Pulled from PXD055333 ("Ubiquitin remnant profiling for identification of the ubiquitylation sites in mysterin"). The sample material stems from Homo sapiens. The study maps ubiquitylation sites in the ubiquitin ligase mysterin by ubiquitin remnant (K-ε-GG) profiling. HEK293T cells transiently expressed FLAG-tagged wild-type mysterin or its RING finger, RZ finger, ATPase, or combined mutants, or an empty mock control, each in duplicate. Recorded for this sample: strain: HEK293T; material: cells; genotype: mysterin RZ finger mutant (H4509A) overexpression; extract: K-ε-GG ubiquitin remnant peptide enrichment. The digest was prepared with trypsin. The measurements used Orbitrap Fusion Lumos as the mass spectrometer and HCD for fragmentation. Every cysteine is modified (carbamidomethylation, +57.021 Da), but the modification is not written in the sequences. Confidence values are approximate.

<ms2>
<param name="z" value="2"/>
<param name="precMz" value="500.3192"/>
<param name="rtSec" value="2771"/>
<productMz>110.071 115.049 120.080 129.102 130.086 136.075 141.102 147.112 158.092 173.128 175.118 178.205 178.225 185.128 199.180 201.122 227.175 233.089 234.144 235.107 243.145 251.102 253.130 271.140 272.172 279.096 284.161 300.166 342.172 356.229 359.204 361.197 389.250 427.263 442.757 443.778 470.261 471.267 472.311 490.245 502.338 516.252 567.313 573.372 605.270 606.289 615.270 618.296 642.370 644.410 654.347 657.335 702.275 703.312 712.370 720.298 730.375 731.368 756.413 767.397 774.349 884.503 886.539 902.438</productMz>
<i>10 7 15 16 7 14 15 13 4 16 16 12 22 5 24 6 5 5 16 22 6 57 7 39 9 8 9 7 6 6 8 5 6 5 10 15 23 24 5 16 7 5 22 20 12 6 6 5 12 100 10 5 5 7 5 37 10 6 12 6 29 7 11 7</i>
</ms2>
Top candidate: LK(gg)AAITIR
Confidence: almost certain
Modified residues: a diglycine remnant of ubiquitin on K2
Calculated monoisotopic mass: 998.6237 Da
Mass error: +0.2 ppm
Share of listed intensity explained: 22%
Backbone bonds with an ion: 6 of 7
From protein: ATP-binding cassette sub-family E member 1 (ABCE1, P61221)
Residues: 253-260
Protein's organism: Homo sapiens
Residues the ladder does not order: T6-I7
Peak labels: 158.092 y1-17, 175.118 y1, 356.229 b2, 389.250 y3, 427.263 b3, 443.778 y7^2, 502.338 y4, 573.372 y5, 644.410 y6, 886.539 y7
Likely also present: DYDDMSPR, charge 2, m/z 499.70; its peaks: 272.172 y2, 279.096 b2, 359.204 y3, 490.245 y4, 605.270 y5, 720.298 y6